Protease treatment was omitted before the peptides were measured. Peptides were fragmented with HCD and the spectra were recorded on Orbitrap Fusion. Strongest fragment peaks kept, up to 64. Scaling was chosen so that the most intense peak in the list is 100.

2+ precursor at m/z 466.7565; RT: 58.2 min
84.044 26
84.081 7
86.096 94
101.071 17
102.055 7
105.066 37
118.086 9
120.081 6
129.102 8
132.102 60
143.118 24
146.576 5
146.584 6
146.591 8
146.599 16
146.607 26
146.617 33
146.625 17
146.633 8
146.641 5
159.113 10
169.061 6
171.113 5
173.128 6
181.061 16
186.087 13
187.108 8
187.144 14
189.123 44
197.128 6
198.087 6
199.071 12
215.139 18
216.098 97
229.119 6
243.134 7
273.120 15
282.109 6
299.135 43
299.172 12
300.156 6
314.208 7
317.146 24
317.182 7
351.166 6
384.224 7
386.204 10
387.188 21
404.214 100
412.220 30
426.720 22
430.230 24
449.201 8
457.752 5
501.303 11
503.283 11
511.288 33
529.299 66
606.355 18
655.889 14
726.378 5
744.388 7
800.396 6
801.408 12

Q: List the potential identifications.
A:
1. SQTLVSQGL (very strong, 99%)

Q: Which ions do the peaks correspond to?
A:
ion	m/z
y1	132.102
y2	189.123
y3	317.182
y4	404.214
y5	503.283
b2	216.098
b3	317.146
b4	430.230
b5	529.299
b7	744.388
b8	801.408
y2-H2O	171.113
y3-H2O	299.172
y3-NH3	300.156
y4-H2O	386.204
y4-NH3	387.188
b2-H2O	198.087
b2-NH3	199.071
b3-H2O	299.135
b4-H2O	412.220
b5-H2O	511.288
b7-H2O	726.378
a5	501.303
parent-H2O(2+)	457.752
internal-VS-CO	159.113
internal-QG	186.087
internal-VS	187.108
internal-TL-CO	187.144
internal-TL-H2O	197.128
internal-TL	215.139
internal-SQG	273.120
internal-TLV	314.208
imm. Q-NH3	84.044
imm. L/I	86.096
imm. Q	101.071